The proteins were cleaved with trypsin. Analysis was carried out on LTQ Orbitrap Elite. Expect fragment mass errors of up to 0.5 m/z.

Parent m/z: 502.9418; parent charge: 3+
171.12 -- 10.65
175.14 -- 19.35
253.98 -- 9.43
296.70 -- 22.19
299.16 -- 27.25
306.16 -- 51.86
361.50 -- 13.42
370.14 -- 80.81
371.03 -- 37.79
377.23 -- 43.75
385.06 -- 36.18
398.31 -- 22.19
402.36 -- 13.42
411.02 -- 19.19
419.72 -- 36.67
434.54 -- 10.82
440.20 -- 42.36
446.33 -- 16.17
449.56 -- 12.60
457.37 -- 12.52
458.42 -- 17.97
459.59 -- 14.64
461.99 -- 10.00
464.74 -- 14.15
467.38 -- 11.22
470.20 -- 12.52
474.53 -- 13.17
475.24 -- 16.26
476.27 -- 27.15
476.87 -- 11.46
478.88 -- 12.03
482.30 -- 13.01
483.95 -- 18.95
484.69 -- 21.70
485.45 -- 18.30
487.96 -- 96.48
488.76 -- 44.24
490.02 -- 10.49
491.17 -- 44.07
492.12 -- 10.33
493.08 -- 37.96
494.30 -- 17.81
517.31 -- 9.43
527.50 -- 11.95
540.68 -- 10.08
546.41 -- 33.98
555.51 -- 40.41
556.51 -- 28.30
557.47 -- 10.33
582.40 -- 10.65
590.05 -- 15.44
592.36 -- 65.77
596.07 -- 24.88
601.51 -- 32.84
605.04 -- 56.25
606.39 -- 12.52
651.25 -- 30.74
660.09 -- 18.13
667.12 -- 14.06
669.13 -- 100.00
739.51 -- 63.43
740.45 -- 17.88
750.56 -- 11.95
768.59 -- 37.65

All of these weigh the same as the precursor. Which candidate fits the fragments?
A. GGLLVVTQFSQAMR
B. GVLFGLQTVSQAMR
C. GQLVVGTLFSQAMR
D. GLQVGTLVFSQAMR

D fits best. Looking at matched b and y ions, we get 11 for A, 7 for B, 13 for C and 17 for D.

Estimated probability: 99%
Annotation:
b(2)	171.12
y(1)	175.14
b(3)	299.16
y(2)	306.16
y(3)	377.23
b(8)(2+)	385.06
b(4)	398.31
y(7)(2+)	419.72
b(9)(2+)	458.42
y(8)(2+)	476.27
b(10)-18(2+)	493.08
y(10)(2+)	555.51
y(5)	592.36
b(12)(2+)	601.51
y(11)(2+)	605.04
b(13)(2+)	667.12
y(12)(2+)	669.13
y(6)	739.51
y(6) M+1	740.45
b(8)	768.59